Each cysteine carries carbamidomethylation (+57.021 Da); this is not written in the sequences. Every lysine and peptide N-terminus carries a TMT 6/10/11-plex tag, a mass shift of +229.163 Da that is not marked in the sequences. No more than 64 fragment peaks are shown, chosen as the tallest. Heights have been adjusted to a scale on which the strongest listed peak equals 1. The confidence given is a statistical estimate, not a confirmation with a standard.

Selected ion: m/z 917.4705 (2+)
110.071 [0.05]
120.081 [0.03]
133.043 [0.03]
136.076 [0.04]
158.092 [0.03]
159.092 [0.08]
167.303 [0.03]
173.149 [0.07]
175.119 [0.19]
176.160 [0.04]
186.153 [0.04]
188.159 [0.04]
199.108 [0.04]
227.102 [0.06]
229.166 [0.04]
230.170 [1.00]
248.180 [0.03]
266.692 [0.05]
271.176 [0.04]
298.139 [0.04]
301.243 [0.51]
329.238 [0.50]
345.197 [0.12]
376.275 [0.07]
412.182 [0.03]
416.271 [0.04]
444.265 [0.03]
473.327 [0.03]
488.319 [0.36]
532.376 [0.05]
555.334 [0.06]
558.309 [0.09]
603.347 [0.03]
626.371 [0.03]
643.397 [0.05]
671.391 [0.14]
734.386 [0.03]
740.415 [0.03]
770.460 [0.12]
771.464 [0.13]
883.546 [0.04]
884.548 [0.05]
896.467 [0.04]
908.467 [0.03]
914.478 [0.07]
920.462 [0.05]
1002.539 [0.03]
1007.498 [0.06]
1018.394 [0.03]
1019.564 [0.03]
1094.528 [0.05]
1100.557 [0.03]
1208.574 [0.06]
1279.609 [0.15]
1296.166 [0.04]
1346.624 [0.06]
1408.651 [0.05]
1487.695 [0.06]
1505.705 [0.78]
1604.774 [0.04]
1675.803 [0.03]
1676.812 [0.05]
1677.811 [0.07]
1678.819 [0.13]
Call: VPEANSSWMDTVIR (99%)
PTMs: only the fixed ones
Chemical formula: C77[13C]4H129N20[15N]O25S
Error: -1.6 ppm
Share of listed intensity explained: 71%
Backbone bonds with an ion: 11 of 13
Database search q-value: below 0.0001
Taxon: Mus musculus
Neutral mass: 1832.926 Da
Residues whose order the peaks leave open: T11-I13
Assignments: y(1)-NH3 = 158.092, immonium W = 159.092, y(1) = 175.119, PE-CO internal = 199.108, PE internal = 227.102, cleaved tag = 230.170, y(2)-NH3 = 271.176, PEA internal = 298.139, a(1) = 301.243, b(1) = 329.238, PEAN internal = 412.182, y(4) = 488.319, b(3) = 555.334, y(5) = 603.347, b(4) = 626.371, y(6) = 734.386, b(5) = 740.415, b(7)-H2O = 896.467, prec-H2O 2+ = 908.467, b(7) = 914.478, y(7) = 920.462, y(8) = 1007.498, y(9) = 1094.528, b(8) = 1100.557, y(10) = 1208.574, y(11) = 1279.609, b(10) = 1346.624, y(12) = 1408.651, y(13)-H2O = 1487.695, y(13) = 1505.705

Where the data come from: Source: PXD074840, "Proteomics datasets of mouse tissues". This one is from Mus musculus. The sample: strain: C57BL/6N; sex: male and female mixed in TMT set. Proteins were subjected to digestion with trypsin. Mass spectrometer: Orbitrap Exploris 240. Fragmentation method: HCD.